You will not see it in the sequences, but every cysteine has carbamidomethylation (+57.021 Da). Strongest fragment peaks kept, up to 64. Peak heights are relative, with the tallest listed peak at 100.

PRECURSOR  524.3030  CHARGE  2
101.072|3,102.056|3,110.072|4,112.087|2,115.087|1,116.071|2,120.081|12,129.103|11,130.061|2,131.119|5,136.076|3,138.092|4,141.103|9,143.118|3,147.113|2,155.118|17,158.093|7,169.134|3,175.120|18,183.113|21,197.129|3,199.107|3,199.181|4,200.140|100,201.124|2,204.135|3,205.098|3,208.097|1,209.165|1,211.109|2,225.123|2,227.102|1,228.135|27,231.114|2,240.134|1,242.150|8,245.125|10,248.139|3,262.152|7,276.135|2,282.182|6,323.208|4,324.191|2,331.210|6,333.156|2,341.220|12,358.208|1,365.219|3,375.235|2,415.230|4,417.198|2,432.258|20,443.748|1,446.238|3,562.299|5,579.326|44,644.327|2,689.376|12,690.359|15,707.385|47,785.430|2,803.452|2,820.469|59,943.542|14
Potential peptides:
1) NLLQFGLSR | 99%
Mods: none
Chemical formula: C47H78N14O13
Monoisotopic mass: 1046.5873 Da
Error: +4.0 ppm
Explained intensity: 78%
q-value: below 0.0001
Protein: Transposase (putative) YhgA-like domain-containing protein (HMPREF9195_02332, A0AA87NQ78)
Precursor neutral mass: 1046.591 Da
Fragment matches: {"101.072": "imm. Q", "112.087": "imm. R-NH3", "120.081": "imm. F", "158.093": "y1-NH3", "175.120": "y1", "183.113": "int LS-H2O", "200.140": "a2", "201.124": "int LS", "205.098": "int FG", "211.109": "b2-NH3", "228.135": "b2", "242.150": "int LQ", "245.125": "y2-NH3", "248.139": "int QF-CO", "262.152": "y2", "276.135": "int QF", "323.208": "b3-H2O", "324.191": "b3-NH3", "333.156": "int QFG", "341.220": "b3", "358.208": "y3-NH3", "375.235": "y3", "415.230": "y4-NH3", "432.258": "y4", "446.238": "int LQFG", "562.299": "y5-NH3", "579.326": "y5", "689.376": "y6-H2O", "690.359": "y6-NH3", "707.385": "y6", "820.469": "y7"}

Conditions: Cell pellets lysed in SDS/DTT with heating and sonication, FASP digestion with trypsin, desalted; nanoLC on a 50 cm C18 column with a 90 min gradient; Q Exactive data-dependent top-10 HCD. Sample conditions: material: cell pellet. The digesting enzyme was trypsin. Spectrometer: Q Exactive.